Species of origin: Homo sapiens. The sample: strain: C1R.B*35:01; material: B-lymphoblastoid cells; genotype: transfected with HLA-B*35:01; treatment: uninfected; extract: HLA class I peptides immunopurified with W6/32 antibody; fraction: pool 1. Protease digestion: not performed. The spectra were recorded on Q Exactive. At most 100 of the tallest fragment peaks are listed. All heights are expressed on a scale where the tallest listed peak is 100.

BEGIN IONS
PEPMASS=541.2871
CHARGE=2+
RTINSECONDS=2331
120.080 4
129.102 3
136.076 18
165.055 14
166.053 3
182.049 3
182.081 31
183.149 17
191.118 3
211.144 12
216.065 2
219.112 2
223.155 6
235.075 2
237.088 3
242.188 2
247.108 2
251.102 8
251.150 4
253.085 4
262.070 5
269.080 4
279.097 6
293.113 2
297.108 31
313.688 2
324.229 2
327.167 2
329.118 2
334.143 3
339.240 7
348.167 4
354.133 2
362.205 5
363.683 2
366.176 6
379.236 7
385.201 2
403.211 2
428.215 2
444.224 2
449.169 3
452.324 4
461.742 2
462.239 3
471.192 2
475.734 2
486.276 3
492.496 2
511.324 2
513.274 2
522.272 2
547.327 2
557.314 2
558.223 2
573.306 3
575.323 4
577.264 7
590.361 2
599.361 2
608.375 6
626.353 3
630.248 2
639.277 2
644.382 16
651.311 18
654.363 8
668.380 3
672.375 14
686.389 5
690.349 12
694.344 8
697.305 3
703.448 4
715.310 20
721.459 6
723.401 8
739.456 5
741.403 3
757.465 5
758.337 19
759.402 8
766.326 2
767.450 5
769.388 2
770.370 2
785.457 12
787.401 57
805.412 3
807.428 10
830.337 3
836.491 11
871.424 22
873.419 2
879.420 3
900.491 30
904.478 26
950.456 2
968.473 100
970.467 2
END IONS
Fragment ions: 182.081 = y1 +Y; 297.108 = y2 +D; 630.248 = y5 +M(ox)SV; 758.337 = y6 +K; 871.424 = y7 +L; 968.473 = y8 +P; 211.144 = b2 +LP; 324.229 = b3 +L; 452.324 = b4 +K; 599.361 = b5 +M(ox); 686.389 = b6 +S; 785.457 = b7 +V; 900.491 = b8 +D; 279.097 = y2-H2O; 694.344 = y6-CH4SO; 807.428 = y7-CH4SO; 904.478 = y8-CH4SO; 950.456 = y8-H2O; 475.734 = y8-H2O^2; 668.380 = b6-H2O; 721.459 = b7-CH4SO; 767.450 = b7-H2O; 836.491 = b8-CH4SO; 183.149 = a2; 757.465 = a7; 235.075 = int. M(ox)S; 242.188 = int. LK; 334.143 = int. M(ox)SV; 339.240 = int. PLK; 449.169 = int. M(ox)SVD; 462.239 = int. KM(ox)SV; 486.276 = int. PLKM(ox); 573.306 = int. PLKM(ox)S; 672.375 = int. PLKM(ox)SV; 136.076 = immonium Y
Proposed peptide: LPLKM(ox)SVDY (0.99)
PTMs: oxidation on M5; Molecular formula: C49H80N10O15S; Monoisotopic mass: 1080.5525 Da; Precursor error: +6.6 ppm; Intensity explained: 57%; Bond coverage: 8 of 8; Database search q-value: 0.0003; Taxon: Homo sapiens; Precursor neutral mass: 1080.560 Da; Stretches of unproven order: none